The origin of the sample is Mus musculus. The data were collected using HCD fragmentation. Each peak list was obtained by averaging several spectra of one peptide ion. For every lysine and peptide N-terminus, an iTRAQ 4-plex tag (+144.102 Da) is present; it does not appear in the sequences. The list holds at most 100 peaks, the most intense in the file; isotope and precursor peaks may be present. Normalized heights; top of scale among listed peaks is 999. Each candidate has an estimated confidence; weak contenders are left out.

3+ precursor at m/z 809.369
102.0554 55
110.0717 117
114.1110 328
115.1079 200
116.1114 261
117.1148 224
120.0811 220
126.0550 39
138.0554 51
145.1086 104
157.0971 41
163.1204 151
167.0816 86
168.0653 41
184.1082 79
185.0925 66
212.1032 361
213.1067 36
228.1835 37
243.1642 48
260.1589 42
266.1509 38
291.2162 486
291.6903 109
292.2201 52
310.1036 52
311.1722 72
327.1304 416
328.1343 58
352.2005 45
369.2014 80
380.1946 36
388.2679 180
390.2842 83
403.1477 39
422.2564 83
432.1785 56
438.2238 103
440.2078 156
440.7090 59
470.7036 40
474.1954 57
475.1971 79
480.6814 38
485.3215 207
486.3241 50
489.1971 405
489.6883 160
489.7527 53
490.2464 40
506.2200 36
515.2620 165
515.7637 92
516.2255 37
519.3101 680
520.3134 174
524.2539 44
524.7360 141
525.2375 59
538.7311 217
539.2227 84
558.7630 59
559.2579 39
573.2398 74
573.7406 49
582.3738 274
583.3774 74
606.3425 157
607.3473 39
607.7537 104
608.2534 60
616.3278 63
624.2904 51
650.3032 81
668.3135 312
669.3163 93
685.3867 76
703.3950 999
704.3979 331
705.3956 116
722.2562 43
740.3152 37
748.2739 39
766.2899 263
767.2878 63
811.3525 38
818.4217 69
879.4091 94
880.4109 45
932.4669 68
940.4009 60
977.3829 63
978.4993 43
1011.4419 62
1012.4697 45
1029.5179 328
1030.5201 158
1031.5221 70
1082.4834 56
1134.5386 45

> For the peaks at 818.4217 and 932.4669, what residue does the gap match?
They sit 114.0452 apart, and that matches asparagine (N) (residue mass 114.0429).

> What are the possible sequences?
SHS(+79.97)TEPNVSSFPNDPSPMK, 90%; else SHST(+79.97)EPNVSSFPNDPSPMK, 5%
The fragments leave the site open.

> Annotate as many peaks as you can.
102.0554: Imm-E, 110.0717: Imm-H, 114.1110: reporter ion, 115.1079: reporter ion, 116.1114: reporter ion, 117.1148: reporter ion, 120.0811: Imm-F, 145.1086: intact tag, 157.0971: int. PS-CO, 167.0816: int. PS-H2O, 184.1082: int. PN-CO, 185.0925: int. PS, 212.1032: int. PN, 213.1067: int. PN M+1, 260.1589: y3++, 291.2162: y1, 292.2201: y1 M+1, 311.1722: int. PNV, 327.1304: int. PND, 328.1343: int. PND M+1, 352.2005: y5++, 369.2014: b2, 422.2564: y2, 432.1785: b6++, 438.2238: b3-H3PO4, 440.2078: b7-H3PO4++, 440.7090: b7-H3PO4++ M+1, 474.1954: int. FPND, 480.6814: b7-NH3++, 489.1971: b7++, 515.2620: y8++, 515.7637: y8++ M+1, 519.3101: y3, 520.3134: y3 M+1, 538.7311: b8++, 573.2398: b9-H2O++, 573.7406: b9-H2O++ M+1, 606.3425: y4, 607.3473: y4 M+1, 650.3032: b11-H3PO4++, 668.3135: b5-H3PO4, 669.3163: b5-H3PO4 M+1, 685.3867: y5-H2O, 703.3950: y5, 704.3979: y5 M+1, 705.3956: y5 M+2, 748.2739: b5-H2O, 766.2899: b5, 767.2878: b5 M+1, 818.4217: y6, 879.4091: b7-H3PO4, 880.4109: b7-H3PO4 M+1, 932.4669: y7, 977.3829: b7, 1029.5179: y8, 1030.5201: y8 M+1, 1031.5221: y8 M+2

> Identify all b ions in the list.
b2, b5, b6, b7 and b8.

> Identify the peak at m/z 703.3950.
At m/z 703.3950 the ion is y5, which denotes the last 5 residues (PSPMK), charge 1+.

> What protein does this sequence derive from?
LIM and calponin homology domains-containing protein 1 (Limch1, Q3UH68), residues 469 to 487.

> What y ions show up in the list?
y1, y2, y3, y4, y5, y6, y7 and y8.